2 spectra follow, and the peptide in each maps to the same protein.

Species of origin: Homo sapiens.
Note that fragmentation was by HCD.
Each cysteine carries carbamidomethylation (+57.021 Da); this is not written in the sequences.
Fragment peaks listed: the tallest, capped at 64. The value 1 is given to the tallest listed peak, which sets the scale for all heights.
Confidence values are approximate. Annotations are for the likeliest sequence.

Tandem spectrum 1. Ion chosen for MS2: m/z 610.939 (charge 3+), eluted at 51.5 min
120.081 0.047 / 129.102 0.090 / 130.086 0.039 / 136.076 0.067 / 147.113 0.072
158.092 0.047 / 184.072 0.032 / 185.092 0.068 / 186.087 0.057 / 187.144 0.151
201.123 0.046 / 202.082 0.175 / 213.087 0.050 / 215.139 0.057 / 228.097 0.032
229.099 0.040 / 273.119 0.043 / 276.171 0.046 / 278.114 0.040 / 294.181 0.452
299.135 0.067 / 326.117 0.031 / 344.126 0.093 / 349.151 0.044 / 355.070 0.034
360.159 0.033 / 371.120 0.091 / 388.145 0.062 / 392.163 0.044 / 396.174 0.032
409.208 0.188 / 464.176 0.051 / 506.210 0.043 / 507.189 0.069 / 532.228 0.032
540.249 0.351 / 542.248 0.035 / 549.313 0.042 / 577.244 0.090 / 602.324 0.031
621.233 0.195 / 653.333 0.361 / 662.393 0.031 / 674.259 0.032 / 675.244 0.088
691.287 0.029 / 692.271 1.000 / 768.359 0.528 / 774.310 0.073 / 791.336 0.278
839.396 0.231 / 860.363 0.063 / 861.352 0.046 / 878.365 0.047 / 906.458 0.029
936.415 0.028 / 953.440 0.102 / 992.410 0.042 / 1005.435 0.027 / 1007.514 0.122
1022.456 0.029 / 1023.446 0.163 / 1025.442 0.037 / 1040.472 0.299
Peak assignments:
- 147.113: y1
- 294.181: y2
- 409.208: y3
- 540.249: y4
- 653.333: y5
- 768.359: y6
- 839.396: y7
- 953.440: y8
- 1040.472: y9
- 213.087: b2
- 344.126: b3
- 507.189: b4
- 621.233: b5
- 692.271: b6
- 791.336: b7
- 878.365: b8
- 992.410: b9
- 129.102: y1-H2O
- 130.086: y1-NH3
- 276.171: y2-H2O
- 936.415: y8-NH3
- 1022.456: y9-H2O
- 1023.446: y9-NH3
- 326.117: b3-H2O
- 674.259: b6-H2O
- 675.244: b6-NH3
- 774.310: b7-NH3
- 860.363: b8-H2O
- 861.352: b8-NH3
- 185.092: a2
- 158.092: internal NA-CO
- 184.072: internal SN-H2O
- 186.087: internal NA
- 202.082: internal SN
- 229.099: internal PM
- 273.119: internal SNA
- 278.114: internal YN
- 349.151: internal YNA
- 360.159: internal DLM
- 388.145: internal SNAD
- 392.163: internal PMY
- 506.210: internal PMYN
- 577.244: internal PMYNA
- 120.081: imm(F)
- 136.076: imm(Y)
Matches:
- N(deam)PMYNAVSNADLMDFK | 99%

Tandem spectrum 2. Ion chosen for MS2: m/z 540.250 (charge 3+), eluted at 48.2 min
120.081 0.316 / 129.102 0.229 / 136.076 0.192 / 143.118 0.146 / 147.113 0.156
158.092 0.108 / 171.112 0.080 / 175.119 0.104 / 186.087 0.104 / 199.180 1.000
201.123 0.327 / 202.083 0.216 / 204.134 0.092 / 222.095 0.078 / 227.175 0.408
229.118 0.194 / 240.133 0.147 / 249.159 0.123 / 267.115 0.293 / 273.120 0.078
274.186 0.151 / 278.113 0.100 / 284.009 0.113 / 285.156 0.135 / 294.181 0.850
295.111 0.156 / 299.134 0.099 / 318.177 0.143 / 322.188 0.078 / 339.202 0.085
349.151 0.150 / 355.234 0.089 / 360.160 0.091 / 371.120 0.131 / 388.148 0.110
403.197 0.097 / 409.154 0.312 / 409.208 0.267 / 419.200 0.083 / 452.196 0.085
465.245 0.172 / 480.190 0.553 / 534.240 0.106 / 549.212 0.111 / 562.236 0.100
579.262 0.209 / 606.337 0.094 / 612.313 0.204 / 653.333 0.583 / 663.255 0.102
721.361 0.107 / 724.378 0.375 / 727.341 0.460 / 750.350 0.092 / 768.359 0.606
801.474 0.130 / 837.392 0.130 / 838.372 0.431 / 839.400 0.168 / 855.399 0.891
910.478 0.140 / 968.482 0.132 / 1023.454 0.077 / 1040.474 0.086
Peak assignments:
- 147.113: y1
- 294.181: y2
- 409.208: y3
- 653.333: y5
- 768.359: y6
- 839.400: y7
- 1040.474: y9
- 295.111: b2
- 409.154: b3
- 480.190: b4
- 579.262: b5
- 129.102: y1-H2O
- 750.350: y6-H2O
- 1023.454: y9-NH3
- 562.236: b5-NH3
- 267.115: a2
- 452.196: a4
- 534.240: p-H2O+++
- 273.120: internal SNA
- 285.156: internal NAV
- 349.151: internal YNA
- 360.160: internal DLM
- 388.148: internal SNAD
- 120.081: imm(F)
- 136.076: imm(Y)
Matches:
- MYNAVSNADLMDFK | 90%

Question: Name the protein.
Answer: Natriuretic peptides A (NPPA, P01160).

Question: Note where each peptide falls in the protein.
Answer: NPMYNAVSNADLMDFK (26-41), MYNAVSNADLMDFK (28-41).

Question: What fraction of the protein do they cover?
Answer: Sequence coverage is 11% (16 of 151 residues).